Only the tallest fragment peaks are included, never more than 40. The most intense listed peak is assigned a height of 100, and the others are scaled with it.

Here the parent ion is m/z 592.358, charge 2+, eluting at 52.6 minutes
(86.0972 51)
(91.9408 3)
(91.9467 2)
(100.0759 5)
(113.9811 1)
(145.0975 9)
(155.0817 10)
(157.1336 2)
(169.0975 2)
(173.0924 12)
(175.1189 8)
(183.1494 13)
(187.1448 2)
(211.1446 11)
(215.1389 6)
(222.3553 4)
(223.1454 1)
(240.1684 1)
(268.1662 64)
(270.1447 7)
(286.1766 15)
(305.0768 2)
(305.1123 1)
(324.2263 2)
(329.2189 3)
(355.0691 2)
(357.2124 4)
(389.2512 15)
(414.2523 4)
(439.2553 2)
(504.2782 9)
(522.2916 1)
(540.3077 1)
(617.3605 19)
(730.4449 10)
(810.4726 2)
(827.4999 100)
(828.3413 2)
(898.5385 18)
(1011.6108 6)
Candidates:
- ATLAPLIDTIR (confidence 99%)
Elemental formula: C53H94N14O16; Monoisotopic mass: 1182.6972 Da; Explained intensity: 92%; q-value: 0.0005; Protein: Elongation factor 3 (SMACR_03040, A0A8S8ZNZ7); Protein's organism: Sordaria macrospora; Observed mass: 1182.701 Da
Fragment ions: {"86.10": "imm. L/I", "145.10": "a2", "155.08": "b2-H2O", "169.10": "internal-AP", "173.09": "b2", "175.12": "y1", "183.15": "internal-PL-CO", "187.14": "internal-TL-CO", "211.14": "internal-PL", "215.14": "internal-TL", "268.17": "b3-H2O", "286.18": "b3", "324.23": "internal-PLI", "329.22": "a4", "357.21": "b4", "389.25": "y3", "414.25": "y7++", "439.26": "internal-PLID", "504.28": "y4", "617.36": "y5", "730.44": "y6", "810.47": "y7-NH3", "827.50": "y7", "898.54": "y8", "1011.61": "y9"}

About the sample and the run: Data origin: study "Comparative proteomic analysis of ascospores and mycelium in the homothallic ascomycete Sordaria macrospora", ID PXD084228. Taxon: Sordaria macrospora. Sample conditions: genotype: wild type; medium: SWG medium. Digest: trypsin. Recorded with HCD fragmentation (instrument: Q Exactive HF).